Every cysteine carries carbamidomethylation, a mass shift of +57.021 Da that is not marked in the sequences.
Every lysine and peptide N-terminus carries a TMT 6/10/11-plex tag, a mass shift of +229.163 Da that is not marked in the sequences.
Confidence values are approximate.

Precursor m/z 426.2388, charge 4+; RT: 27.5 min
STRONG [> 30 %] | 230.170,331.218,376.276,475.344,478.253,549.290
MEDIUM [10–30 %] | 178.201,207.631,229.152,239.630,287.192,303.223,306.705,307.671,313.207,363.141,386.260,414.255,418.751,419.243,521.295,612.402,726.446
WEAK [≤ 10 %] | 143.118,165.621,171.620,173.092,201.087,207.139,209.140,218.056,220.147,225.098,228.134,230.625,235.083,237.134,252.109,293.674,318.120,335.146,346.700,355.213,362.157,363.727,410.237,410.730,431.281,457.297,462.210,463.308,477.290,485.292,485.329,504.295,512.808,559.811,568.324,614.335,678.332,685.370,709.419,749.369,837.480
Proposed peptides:
#1 TM[Oxidation]AEAVQNHVK | 0.99
Modifications: oxidation on M2
Molecular formula: C67[13C]8H126N18[15N]2O22S
Mass error: -1.4 ppm
Cleavages seen: 9 of 10
Protein's organism: Mus musculus
Observed mass: 1700.926 Da
Order not fixed by the main ion series: V6-Q7
Peaks accounted for: 376.276 y1; 475.344 y2; 331.218 b1; 478.253 b2; 230.170 cleaved tag; 549.290 b3; 612.402 y3; 521.295 a3; 414.255 b2-CH4SO; 306.705 y3²⁺; 419.243 y5-NH3²⁺; 726.446 y4; 303.223 a1; 485.292 b3-CH4SO; 512.808 y7²⁺; 678.332 b4; 201.087 internal AE; 363.727 y4²⁺; 685.370 b5-CH4SO; 614.335 b4-CH4SO; 477.290 y6²⁺; 568.324 y8-H2O²⁺; 228.134 internal VQ; 355.213 y4-NH3²⁺; 252.109 internal NH; 410.237 parent-CH4SO⁴⁺; 837.480 y5-NH3; 504.295 y7-NH3²⁺; 709.419 y4-NH3; 209.140 internal HV-CO; 237.134 internal HV; 749.369 b5; 173.092 internal AE-CO

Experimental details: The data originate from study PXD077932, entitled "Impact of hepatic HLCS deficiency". The biological material was derived from Mus musculus. Sample details: run type: fraction series; material: liver; genotype: Hlcs floxed; time: 24 h fasted; tmt mix: eGFP-injected control and iCre-injected Hlcs liver knockout; fraction: 15. Protease: trypsin. Instrument: Orbitrap Fusion Lumos; fragmentation: HCD.